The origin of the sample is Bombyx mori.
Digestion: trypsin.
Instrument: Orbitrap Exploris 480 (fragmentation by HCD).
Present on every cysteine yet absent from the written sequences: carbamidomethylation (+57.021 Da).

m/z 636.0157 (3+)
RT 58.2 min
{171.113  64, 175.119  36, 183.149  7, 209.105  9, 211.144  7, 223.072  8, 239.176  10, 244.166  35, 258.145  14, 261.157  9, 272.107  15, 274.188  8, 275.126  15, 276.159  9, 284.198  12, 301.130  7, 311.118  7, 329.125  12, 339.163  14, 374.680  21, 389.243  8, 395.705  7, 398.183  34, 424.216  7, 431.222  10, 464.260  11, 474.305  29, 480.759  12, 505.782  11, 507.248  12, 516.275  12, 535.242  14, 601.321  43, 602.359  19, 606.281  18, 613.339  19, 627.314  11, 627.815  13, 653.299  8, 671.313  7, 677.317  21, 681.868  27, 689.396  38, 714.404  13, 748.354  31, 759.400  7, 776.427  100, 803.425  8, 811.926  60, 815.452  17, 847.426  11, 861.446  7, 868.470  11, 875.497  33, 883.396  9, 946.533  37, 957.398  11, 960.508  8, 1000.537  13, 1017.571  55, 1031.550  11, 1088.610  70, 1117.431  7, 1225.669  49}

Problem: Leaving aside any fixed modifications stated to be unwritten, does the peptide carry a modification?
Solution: No, nothing to report.

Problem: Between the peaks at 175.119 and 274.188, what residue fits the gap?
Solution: Spacing 99.069 -> valine (V), residue mass 99.068.

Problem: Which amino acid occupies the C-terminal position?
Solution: Arginine (R).

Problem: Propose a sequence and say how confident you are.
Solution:
  GLLPYHHAAAVSSQSIVR | almost certain, 99%

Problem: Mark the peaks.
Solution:
171.113 → b2
175.119 → y1
183.149 → int(LP-CO)
209.105 → int(HA)
211.144 → int(LP)
258.145 → int(AVS)
274.188 → y2
275.126 → int(HH)
284.198 → b3
301.130 → int(YH)
398.183 → int(PYH)
474.305 → y4
480.759 → b9^2+
516.275 → b10^2+
535.242 → int(PYHH)
602.359 → y5
606.281 → int(PYHHA)
613.339 → y12^2+
677.317 → int(PYHHAA)
681.868 → y13^2+
689.396 → y6
759.400 → y7-NH3
776.427 → y7
811.926 → y15^2+
868.470 → y16^2+
875.497 → y8
946.533 → y9
960.508 → b9
1000.537 → y10-NH3
1017.571 → y10
1031.550 → b10
1088.610 → y11
1225.669 → y12

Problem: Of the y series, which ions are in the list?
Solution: y1, y2, y4, y5, y6, y7, y8, y9, y10, y11, y12, y13, y15 and y16.

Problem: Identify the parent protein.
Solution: Cuticle protein (692375, O77057), residues 18 to 35; it is shared, with other genes numbering 1.